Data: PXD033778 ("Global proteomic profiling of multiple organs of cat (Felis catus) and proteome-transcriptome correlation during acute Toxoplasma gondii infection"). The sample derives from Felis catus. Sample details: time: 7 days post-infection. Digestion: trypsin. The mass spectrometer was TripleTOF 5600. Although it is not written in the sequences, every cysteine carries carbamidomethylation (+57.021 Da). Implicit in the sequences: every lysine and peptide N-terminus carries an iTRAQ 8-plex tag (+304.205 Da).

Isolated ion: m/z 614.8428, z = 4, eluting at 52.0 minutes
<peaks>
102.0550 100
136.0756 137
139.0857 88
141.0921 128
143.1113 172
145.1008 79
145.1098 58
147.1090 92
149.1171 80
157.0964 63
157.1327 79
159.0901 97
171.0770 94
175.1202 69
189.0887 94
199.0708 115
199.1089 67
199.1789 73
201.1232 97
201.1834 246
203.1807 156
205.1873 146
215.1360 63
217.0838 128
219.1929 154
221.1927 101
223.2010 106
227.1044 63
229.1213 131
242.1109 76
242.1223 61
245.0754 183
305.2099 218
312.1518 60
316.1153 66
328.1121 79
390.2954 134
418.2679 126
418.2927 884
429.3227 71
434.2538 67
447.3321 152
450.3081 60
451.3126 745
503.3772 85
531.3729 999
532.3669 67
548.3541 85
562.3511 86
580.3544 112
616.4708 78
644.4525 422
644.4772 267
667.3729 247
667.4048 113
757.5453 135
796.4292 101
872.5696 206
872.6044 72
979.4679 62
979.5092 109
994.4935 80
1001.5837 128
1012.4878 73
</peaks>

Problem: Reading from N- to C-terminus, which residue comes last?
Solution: Residue: lysine (K).

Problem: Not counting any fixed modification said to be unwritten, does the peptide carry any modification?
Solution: Negative.

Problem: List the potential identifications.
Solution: ILLLDEATSALDTESEK
Reliability: 99%

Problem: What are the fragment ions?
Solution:
531.3729 → b_2
418.2927 → b_1
451.3126 → y_1
644.4525 → b_3
305.2099 → cleaved tag
872.5696 → b_5
245.0754 → DE internal
757.5453 → b_4
390.2954 → a_1
580.3544 → y_2
796.4292 → y_4
102.0550 → immonium E
562.3511 → y_2-H2O
503.3772 → a_2
994.4935 → y_6-H2O
616.4708 → a_3
1012.4878 → y_6

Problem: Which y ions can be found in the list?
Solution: y1, y2, y4 and y6.

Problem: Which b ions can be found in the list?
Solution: b1, b2, b3, b4 and b5.